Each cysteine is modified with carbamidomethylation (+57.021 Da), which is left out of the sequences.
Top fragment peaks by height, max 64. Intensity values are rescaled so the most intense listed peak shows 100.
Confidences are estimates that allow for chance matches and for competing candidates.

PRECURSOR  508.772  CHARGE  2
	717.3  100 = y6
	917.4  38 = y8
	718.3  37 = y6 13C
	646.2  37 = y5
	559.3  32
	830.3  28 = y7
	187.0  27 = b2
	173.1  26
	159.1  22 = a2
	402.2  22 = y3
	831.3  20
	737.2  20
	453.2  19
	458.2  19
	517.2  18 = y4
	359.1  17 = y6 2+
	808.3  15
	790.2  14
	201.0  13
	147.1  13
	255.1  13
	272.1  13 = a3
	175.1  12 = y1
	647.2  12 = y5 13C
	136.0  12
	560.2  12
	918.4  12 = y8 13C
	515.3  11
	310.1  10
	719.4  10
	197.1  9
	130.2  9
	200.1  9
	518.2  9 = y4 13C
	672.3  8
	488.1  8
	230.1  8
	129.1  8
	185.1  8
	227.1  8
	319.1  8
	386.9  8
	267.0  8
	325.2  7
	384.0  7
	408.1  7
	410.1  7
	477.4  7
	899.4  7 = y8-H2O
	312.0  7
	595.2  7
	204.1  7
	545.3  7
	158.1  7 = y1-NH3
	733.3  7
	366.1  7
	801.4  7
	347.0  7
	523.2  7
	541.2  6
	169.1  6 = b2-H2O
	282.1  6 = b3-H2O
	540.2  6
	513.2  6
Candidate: VSIAEDNLR
Reliability: 99%
Formula: C42H73N13O16; Calculated mass: 1015.5298 Da; Share of listed intensity explained: 48%; Cleavages seen: 7 of 8; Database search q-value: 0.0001; Protein match: ABC-type quaternary amine transporter (Tery_3222, Q10ZI4); Residues: 348-356; Neutral mass: 1015.529 Da

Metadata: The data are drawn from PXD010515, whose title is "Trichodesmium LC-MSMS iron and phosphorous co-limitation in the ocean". The biological source of the sample is Trichodesmium erythraeum IMS101. Sample details: strain: IMS101. Enzyme: trypsin. Run on Orbitrap Fusion. The fragment scans are low resolution (about ±0.5 m/z).